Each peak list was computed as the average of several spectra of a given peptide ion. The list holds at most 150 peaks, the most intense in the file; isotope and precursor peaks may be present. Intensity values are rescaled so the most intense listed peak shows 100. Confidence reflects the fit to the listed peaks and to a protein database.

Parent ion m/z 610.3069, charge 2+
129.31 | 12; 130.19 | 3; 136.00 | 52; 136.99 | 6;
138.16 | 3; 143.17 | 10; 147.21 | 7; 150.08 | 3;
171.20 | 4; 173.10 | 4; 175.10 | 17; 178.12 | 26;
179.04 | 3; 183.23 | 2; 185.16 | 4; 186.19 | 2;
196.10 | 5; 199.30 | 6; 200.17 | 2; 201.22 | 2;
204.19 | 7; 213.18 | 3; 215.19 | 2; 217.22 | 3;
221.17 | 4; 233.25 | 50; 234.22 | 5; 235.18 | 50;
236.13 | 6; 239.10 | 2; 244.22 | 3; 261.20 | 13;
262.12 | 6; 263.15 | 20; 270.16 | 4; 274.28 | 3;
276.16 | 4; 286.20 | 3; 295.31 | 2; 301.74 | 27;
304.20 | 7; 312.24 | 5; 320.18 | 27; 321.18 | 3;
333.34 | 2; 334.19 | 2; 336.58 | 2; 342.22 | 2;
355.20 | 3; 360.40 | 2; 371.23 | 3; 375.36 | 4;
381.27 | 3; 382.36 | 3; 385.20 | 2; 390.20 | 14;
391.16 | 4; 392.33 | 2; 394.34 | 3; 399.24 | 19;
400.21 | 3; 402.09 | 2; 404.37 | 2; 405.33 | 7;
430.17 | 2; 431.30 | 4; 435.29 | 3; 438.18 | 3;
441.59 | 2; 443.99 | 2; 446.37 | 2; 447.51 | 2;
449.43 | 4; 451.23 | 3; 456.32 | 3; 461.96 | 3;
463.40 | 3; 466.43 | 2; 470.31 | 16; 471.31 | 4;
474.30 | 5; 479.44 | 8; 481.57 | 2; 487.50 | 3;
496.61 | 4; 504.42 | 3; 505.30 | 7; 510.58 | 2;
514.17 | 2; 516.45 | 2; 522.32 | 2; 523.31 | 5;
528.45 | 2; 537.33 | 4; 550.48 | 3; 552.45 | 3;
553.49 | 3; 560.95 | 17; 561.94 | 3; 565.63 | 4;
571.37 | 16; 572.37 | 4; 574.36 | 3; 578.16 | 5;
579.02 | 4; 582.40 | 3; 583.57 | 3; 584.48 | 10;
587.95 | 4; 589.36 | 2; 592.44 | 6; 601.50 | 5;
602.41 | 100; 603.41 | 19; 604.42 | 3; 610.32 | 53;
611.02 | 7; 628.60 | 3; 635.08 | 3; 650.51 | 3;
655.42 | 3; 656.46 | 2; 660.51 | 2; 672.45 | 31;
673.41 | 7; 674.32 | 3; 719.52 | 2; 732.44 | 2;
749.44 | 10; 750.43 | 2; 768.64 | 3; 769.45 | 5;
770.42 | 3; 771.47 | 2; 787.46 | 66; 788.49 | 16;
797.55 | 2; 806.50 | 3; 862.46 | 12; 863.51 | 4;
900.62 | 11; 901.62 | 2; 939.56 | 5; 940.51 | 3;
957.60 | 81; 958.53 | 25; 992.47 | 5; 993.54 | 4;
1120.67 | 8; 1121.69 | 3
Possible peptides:
- VYGIDTTASHR: 0.99
Mods: none
Molecular formula: C52H82N16O18
Matched intensity: 43%
Bonds covered: 10 of 10
Residues whose order the peaks leave open: none
Identified fragments: 175.10 y1 | 312.24 y2 | 399.24 y3 | 470.31 y4 | 571.37 y5 | 672.45 y6 | 787.46 y7 | 900.62 y8 | 957.60 y9 | 479.44 y9²⁺ | 1120.67 y10 | 560.95 y10²⁺ | 263.15 b2 | 320.18 b3 | 381.27 y3-H2O | 655.42 y6-NH3 | 769.45 y7-H2O | 939.56 y9-H2O | 732.44 b7-H2O | 235.18 a2 | 405.33 a4 | 136.00 immonium Y | 400.21 y3 13C | 471.31 y4 13C | 572.37 y5 13C | 673.41 y6 13C | 788.49 y7 13C | 901.62 y8 13C | 958.53 y9 13C | 1121.69 y10 13C

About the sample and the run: organism=Zea mays. The technique used to fragment the peptides was HCD. Expect fragment mass errors of up to 0.5 m/z.